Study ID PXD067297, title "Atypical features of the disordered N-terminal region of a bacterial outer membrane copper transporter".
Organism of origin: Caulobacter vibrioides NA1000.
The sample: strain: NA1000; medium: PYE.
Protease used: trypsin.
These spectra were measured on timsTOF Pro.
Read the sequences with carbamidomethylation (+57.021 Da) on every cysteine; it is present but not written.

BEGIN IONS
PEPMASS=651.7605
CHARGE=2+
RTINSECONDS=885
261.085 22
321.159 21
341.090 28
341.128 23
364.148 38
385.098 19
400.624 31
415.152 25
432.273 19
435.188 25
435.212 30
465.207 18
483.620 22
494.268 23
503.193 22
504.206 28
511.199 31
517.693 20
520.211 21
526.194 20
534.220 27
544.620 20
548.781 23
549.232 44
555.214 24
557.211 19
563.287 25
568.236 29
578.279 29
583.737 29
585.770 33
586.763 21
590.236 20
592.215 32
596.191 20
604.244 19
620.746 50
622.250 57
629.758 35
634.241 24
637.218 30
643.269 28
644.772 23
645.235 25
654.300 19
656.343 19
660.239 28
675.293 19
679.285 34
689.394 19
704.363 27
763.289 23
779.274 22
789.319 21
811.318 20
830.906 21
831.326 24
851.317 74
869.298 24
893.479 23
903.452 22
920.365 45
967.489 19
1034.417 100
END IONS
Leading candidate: AEYAGGEGNANYS (confidence 99%)
Molecular formula: C54H75N15O23 | Precursor error: -7.3 ppm | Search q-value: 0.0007 | Protein: TonB-dependent receptor (CCNA_03248, A0A0H3CB68) | Termini: one end was not made by the enzyme | Stretches of unproven order: A1-Y3, E7-G8, N9-A10, Y12-S13
Interpreted peaks: 568.236 [y5+], 811.318 [y8+], 364.148 [b3+], 435.188 [b4+], 549.232 [b6+], 920.365 [b10+], 1034.417 [b11+], 851.317 [y9-NH3+], 831.326 [b9-H2O+]